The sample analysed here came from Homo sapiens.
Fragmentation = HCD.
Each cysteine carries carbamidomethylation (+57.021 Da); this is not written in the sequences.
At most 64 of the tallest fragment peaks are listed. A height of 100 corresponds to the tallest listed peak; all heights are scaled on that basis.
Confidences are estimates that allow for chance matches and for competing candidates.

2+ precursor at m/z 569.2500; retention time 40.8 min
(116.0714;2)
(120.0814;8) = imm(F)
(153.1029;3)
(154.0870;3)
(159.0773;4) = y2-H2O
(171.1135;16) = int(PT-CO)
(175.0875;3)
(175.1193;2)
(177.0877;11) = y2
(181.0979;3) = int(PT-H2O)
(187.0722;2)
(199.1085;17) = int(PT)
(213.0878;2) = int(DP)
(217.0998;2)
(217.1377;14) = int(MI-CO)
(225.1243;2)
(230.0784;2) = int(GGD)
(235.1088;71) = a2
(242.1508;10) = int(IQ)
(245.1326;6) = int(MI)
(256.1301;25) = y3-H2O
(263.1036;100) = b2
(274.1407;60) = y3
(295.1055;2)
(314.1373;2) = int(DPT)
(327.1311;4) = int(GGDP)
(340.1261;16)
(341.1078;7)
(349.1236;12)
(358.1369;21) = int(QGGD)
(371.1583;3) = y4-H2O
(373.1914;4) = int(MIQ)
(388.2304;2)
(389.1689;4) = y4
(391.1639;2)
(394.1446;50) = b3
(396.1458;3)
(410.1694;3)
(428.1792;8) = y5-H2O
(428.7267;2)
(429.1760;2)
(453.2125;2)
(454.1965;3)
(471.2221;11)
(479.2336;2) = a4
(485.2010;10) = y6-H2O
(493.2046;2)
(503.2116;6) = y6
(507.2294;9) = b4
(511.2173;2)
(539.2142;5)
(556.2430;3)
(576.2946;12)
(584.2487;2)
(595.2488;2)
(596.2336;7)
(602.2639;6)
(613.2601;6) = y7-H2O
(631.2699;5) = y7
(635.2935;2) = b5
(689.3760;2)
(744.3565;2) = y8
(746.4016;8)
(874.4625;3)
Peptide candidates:
* DFMIQGGDPTG, probability 0.99
Elemental formula: C48H72N12O18S
Calculated mass: 1136.4808 Da
Precursor error: +4.1 ppm
Matched intensity: 78%
Backbone bonds with an ion: 7 of 10
Source protein: Peptidyl-prolyl cis-trans isomerase-like 1 (PPIL1, Q9Y3C6)
Species: Homo sapiens
Observed mass: 1136.485 Da
Stretches of unproven order: D1-F2, T10-G11